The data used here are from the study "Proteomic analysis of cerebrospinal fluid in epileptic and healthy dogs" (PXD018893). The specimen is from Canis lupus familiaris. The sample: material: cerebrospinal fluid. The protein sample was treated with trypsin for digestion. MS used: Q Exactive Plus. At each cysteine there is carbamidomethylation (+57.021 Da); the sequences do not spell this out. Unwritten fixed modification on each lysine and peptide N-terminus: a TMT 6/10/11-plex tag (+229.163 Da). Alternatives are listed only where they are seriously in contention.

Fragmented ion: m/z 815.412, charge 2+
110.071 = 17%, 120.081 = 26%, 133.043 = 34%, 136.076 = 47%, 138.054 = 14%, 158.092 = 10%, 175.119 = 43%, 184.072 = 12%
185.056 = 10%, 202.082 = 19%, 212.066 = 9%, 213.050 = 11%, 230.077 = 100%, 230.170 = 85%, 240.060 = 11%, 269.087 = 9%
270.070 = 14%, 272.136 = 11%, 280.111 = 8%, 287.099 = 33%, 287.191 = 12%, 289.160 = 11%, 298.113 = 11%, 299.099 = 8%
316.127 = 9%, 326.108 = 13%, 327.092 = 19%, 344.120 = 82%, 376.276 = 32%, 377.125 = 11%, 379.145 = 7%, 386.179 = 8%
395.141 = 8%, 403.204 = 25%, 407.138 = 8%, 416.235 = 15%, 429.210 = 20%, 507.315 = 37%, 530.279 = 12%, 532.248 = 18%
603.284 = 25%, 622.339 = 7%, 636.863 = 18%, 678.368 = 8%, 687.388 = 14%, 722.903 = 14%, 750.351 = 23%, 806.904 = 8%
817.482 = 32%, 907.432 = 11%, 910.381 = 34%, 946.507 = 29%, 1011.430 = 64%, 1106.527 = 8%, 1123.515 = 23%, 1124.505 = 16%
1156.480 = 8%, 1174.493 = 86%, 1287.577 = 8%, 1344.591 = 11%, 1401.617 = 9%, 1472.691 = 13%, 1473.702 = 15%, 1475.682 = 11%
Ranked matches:
1. GENFTETDMK (prob. 90%)
PTMs: only the fixed ones | Calculated mass: 1628.8122 Da | Bonds covered: 7 of 9 | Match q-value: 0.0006 | Neutral mass: 1628.809 Da | Order taken from the database: F4-E6
Matched peaks:
110.071 = 17% ?, 120.081 = 26% Imm-F, 133.043 = 34% ?, 136.076 = 47% ?, 138.054 = 14% ?, 158.092 = 10% ?, 175.119 = 43% ?, 184.072 = 12% ?
185.056 = 10% ?, 202.082 = 19% ?, 212.066 = 9% ?, 213.050 = 11% ?, 230.077 = 100% ?, 230.170 = 85% intact tag, 240.060 = 11% ?, 269.087 = 9% ?
270.070 = 14% ?, 272.136 = 11% ?, 280.111 = 8% ?, 287.099 = 33% ?, 287.191 = 12% b1, 289.160 = 11% ?, 298.113 = 11% ?, 299.099 = 8% ?
316.127 = 9% ?, 326.108 = 13% ?, 327.092 = 19% ?, 344.120 = 82% ?, 376.276 = 32% y1, 377.125 = 11% ?, 379.145 = 7% ?, 386.179 = 8% ?
395.141 = 8% ?, 403.204 = 25% ?, 407.138 = 8% ?, 416.235 = 15% b2, 429.210 = 20% ?, 507.315 = 37% y2, 530.279 = 12% b3, 532.248 = 18% ?
603.284 = 25% ?, 622.339 = 7% y3, 636.863 = 18% ?, 678.368 = 8% ?, 687.388 = 14% ?, 722.903 = 14% ?, 750.351 = 23% ?, 806.904 = 8% p-NH3++
817.482 = 32% ?, 907.432 = 11% b6, 910.381 = 34% ?, 946.507 = 29% ?, 1011.430 = 64% ?, 1106.527 = 8% ?, 1123.515 = 23% b8, 1124.505 = 16% ?
1156.480 = 8% ?, 1174.493 = 86% ?, 1287.577 = 8% ?, 1344.591 = 11% ?, 1401.617 = 9% ?, 1472.691 = 13% ?, 1473.702 = 15% ?, 1475.682 = 11% ?